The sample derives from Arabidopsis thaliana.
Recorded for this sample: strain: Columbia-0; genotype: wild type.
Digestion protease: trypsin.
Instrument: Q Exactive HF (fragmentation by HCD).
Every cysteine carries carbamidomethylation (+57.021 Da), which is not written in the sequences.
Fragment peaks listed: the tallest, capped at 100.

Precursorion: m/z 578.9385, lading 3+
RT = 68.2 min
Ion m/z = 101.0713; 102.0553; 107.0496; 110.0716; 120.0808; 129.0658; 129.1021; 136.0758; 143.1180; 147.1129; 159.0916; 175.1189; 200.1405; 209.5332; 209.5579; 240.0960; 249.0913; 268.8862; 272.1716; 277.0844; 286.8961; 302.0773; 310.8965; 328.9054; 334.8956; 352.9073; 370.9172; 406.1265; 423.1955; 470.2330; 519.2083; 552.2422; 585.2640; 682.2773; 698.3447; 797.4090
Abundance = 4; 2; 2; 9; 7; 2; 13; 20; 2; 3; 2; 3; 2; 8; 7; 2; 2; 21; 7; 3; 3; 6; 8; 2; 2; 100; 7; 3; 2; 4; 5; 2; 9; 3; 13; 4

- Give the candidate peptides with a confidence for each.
  M(+15.99)EELYQQVLDGHEK (99%)

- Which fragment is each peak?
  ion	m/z
immonium Y	136.0758
y1-H2O	129.1021
y6	698.3447
y5	585.2640
immonium H	110.0716
b4	519.2083
y4	470.2330
y7	797.4090
immonium Q	101.0713
b3	406.1265
y1	147.1129
b5	682.2773
b2	277.0844
immonium E	102.0553
a2	249.0913
int LDGH	423.1955

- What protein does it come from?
  (thale cress) hypothetical protein (AT9943_LOCUS22595, A0A7G2FNP1), residues 229 to 242; number of other genes with the same peptide: 3.

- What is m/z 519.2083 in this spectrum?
  The ion observed at m/z 519.2083 is b4. It represents the first 4 residues (MEEL), charge 1+.

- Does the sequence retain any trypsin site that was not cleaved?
  No.